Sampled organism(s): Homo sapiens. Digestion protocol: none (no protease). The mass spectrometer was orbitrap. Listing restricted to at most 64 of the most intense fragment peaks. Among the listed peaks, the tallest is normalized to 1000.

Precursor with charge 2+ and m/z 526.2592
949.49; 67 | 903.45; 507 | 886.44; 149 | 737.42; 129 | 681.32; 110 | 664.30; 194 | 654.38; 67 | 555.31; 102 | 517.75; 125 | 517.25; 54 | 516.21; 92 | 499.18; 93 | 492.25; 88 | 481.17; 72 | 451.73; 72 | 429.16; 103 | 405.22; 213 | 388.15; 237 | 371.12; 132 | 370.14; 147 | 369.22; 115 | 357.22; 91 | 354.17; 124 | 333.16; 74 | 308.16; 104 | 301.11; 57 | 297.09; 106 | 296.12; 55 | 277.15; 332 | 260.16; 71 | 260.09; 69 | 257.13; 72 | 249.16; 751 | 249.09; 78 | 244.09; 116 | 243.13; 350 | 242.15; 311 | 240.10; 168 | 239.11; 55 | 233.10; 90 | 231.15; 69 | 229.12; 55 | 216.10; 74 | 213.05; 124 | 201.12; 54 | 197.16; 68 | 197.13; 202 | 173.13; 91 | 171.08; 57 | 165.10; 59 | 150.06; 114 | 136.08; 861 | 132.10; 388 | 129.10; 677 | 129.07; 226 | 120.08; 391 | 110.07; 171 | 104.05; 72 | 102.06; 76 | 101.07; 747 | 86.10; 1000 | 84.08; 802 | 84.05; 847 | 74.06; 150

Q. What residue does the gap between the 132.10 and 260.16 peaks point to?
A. Observed 128.06, residue mass 128.06, matched to glutamine (Q).

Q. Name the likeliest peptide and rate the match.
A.
  YLQSGDQQL [99%]

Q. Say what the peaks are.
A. Imm-Q-NH3 84.05, Imm-L/I 86.10, Imm-Q 101.07, y1 132.10, Imm-Y 136.08, y2-H2O 242.15, y2-NH3 243.13, a2 249.16, SGD internal 260.09, y2 260.16, b2 277.15, GDQ internal 301.11, QSGD internal 388.15, b3 405.22, b4 492.25, prec-H2O++ 517.25, b6 664.30

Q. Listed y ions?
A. y1 and y2.